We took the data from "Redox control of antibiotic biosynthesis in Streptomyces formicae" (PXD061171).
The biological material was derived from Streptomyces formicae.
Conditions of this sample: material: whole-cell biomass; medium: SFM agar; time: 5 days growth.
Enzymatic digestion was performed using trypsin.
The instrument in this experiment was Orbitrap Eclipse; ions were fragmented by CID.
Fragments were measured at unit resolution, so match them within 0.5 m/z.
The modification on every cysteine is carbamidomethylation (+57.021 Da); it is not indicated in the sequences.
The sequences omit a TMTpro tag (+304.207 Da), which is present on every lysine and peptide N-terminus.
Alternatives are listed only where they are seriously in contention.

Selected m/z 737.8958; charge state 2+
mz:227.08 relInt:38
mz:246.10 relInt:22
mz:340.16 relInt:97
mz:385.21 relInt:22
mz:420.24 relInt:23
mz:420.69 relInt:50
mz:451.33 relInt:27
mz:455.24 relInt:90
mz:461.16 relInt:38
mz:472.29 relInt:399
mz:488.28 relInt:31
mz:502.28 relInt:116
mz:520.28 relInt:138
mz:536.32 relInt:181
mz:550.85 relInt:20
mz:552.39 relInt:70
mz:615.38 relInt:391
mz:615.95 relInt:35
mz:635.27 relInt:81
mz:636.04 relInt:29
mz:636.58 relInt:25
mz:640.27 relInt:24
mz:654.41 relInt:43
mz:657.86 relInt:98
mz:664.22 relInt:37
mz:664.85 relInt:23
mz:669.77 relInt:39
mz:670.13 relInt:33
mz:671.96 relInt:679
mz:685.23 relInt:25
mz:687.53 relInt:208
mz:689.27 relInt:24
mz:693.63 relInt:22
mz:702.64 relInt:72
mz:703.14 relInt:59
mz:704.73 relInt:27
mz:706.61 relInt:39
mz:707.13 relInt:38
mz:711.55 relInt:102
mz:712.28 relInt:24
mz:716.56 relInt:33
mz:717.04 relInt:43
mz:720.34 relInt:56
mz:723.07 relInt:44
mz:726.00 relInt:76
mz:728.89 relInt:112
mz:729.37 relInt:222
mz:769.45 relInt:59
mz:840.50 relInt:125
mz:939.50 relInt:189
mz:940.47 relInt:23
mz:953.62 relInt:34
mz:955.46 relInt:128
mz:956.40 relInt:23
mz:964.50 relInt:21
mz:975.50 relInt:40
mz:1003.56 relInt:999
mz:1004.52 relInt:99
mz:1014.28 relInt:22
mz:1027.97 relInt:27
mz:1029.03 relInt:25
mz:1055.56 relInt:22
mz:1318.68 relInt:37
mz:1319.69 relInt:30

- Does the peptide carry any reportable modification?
  The answer is no.

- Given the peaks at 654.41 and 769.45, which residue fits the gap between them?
  The gap comes to 115.04. The residue that fits is aspartate (D), residue mass 115.03.

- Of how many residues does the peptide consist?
  The peptide is 10 residues long.

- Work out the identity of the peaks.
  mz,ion
246.10,y2 +LN
472.29,y4 +PE
635.27,y5 +Y
536.32,y9++
654.41,b3 +VLH
769.45,b4 +D
840.50,b5 +A
1003.56,b6 +Y
502.28,b6++
615.38,b8++ +PE
671.96,b9++ +L
455.24,y4-NH3
689.27,y6-NH3
728.89,prec-H2O++
1004.52,b6 13C

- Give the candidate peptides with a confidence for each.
  VLHDAYPELN
Match probability: 99%